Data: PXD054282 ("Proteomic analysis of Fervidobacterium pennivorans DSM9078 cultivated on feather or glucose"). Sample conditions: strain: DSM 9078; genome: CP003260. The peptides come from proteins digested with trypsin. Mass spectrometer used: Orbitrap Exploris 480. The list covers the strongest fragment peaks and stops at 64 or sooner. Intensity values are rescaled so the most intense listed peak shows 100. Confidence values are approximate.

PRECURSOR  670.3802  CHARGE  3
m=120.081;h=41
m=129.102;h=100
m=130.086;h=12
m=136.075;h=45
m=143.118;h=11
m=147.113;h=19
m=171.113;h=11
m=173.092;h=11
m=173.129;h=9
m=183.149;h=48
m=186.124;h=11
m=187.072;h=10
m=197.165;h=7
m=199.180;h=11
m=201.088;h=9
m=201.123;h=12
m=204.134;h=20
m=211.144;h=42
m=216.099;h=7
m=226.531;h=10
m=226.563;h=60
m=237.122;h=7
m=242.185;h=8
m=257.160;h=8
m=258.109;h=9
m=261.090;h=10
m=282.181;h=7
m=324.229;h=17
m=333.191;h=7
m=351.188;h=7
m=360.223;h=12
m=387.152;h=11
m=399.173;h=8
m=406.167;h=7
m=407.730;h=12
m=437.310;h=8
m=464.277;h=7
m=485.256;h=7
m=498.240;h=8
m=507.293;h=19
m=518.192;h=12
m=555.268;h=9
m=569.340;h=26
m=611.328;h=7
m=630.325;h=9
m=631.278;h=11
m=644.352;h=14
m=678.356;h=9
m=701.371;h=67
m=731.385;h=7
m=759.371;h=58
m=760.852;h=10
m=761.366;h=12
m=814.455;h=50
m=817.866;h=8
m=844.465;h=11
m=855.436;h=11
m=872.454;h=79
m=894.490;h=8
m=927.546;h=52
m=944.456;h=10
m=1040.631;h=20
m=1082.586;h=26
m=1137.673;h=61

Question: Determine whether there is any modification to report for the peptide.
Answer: No, none to report.

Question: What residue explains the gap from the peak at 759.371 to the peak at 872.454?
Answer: Delta = 113.083; match: leucine or isoleucine (L/I) (residue mass 113.084).

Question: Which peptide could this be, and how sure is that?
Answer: KIMEAGEIPLLIGHFGVGK
Certainty: very strong
Not ruled out: none in contention

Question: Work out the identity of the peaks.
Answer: imm(F) at 120.081, y1-H2O at 129.102, y1-NH3 at 130.086, internal IG-CO at 143.118, y1 at 147.113, internal IG at 171.113, internal EA-CO at 173.092, internal IP-CO at 183.149, y2-H2O at 186.124, internal GE at 187.072, internal EA at 201.088, y2 at 204.134, internal IP at 211.144, b2 at 242.185, internal EAG at 258.109, internal ME at 261.090, internal IPL at 324.229, y7²⁺ at 351.188, y4 at 360.223, internal EAGE at 387.152, y8²⁺ at 407.730, internal IPLL at 437.310, y9²⁺ at 464.277, b9²⁺ at 485.256, y5 at 507.293, y11²⁺ at 569.340, b6 at 630.325, y6 at 644.352, y7 at 701.371, b7 at 759.371, y8 at 814.455, b8-NH3 at 855.436, b8 at 872.454, b17-H2O²⁺ at 894.490, y9 at 927.546, y10 at 1040.631, b10 at 1082.586, y11 at 1137.673